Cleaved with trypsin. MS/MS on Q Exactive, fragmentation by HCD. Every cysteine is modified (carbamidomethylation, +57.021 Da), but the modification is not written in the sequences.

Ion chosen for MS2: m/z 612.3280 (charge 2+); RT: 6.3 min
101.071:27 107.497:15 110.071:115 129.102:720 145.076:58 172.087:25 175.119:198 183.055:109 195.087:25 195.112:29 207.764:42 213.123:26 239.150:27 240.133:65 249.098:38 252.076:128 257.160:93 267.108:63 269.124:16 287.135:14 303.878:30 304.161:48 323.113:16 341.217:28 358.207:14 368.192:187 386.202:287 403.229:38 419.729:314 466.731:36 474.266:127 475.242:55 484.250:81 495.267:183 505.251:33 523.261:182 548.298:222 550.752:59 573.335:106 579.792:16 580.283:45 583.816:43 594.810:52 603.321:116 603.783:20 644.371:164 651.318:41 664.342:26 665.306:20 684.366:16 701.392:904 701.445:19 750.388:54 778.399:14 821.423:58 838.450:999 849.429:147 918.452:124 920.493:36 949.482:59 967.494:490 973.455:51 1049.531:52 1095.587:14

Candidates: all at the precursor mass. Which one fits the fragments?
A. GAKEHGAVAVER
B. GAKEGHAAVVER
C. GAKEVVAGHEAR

GAKEHGAVAVER, choice A. Matched fragment ions of the b and y series: 23 for A, 19 for B and 11 for C.

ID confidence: almost certain
Peak annotations:
a(2) 101.071
Imm-H 110.071
y(1) 175.119
int(HG) 195.087
b(3)-H2O 239.150
b(3)-NH3 240.133
int(EH-H2O) 249.098
b(3) 257.160
int(EH) 267.108
y(2)-NH3 287.135
y(2) 304.161
int(AVAV) 341.217
a(4) 358.207
b(4)-H2O 368.192
b(4) 386.202
y(3) 403.229
y(8)++ 419.729
y(4) 474.266
y(9)-H2O++ 475.242
y(9)++ 484.250
a(5) 495.267
b(5)-H2O 505.251
b(5) 523.261
y(10)++ 548.298
y(5) 573.335
b(6) 580.283
y(11)++ 583.816
prec-H2O++ 603.321
y(6) 644.371
b(7) 651.318
y(7)-NH3 684.366
y(7) 701.392
b(8) 750.388
b(9) 821.423
y(8) 838.450
b(10) 920.493
y(9)-H2O 949.482
y(9) 967.494
b(11) 1049.531
y(10) 1095.587